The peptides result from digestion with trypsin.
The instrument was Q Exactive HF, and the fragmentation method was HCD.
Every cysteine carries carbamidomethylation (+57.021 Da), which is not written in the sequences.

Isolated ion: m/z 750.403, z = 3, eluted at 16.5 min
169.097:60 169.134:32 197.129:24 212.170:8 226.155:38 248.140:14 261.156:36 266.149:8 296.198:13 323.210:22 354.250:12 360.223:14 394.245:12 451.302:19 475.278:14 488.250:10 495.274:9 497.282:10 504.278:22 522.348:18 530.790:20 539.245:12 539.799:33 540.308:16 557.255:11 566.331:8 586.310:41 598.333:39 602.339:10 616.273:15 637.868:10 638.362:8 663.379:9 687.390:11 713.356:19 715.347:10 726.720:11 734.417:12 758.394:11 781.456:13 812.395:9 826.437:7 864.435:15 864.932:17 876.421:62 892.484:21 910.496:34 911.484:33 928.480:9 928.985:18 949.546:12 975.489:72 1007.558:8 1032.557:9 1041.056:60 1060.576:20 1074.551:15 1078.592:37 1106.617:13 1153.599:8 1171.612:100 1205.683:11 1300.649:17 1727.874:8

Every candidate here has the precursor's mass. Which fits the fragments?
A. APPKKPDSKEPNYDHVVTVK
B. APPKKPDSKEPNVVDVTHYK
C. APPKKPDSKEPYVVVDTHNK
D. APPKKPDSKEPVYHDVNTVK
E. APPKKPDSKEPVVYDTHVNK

E (APPKKPDSKEPVVYDTHVNK). Match counts for b and y ions: 18 for A, 18 for B, 21 for C, 21 for D and 28 for E.

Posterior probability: 0.99
Labelled peaks: y2 at 261.156; y3 at 360.223; y4 at 497.282; y5 at 598.333; y6 at 713.356; y7 at 876.421; y8 at 975.489; y8²⁺ at 488.250; y9 at 1074.551; y10 at 1171.612; y10²⁺ at 586.310; y11 at 1300.649; y13²⁺ at 758.394; y15 at 1727.874; y15²⁺ at 864.435; y16²⁺ at 928.480; y18²⁺ at 1041.056; y19³⁺ at 726.720; b2 at 169.097; b3 at 266.149; b4 at 394.245; b7 at 734.417; b9 at 949.546; b9²⁺ at 475.278; b10 at 1078.592; b10²⁺ at 539.799; b12²⁺ at 637.868; b13²⁺ at 687.390; b15²⁺ at 826.437; y10-H2O at 1153.599; b3-H2O at 248.140; b10-H2O at 1060.576; b10-H2O²⁺ at 530.790; internal-PV-CO at 169.134; internal-PV at 197.129; internal-PK at 226.155; internal-PVV at 296.198; internal-PPK at 323.210; internal-PKK at 354.250; internal-PPKK at 451.302; internal-PDSKE at 557.255; internal-PKKPD at 566.331; internal-PPKKPD at 663.379; y15²⁺ isotope at 864.932; y16²⁺ isotope at 928.985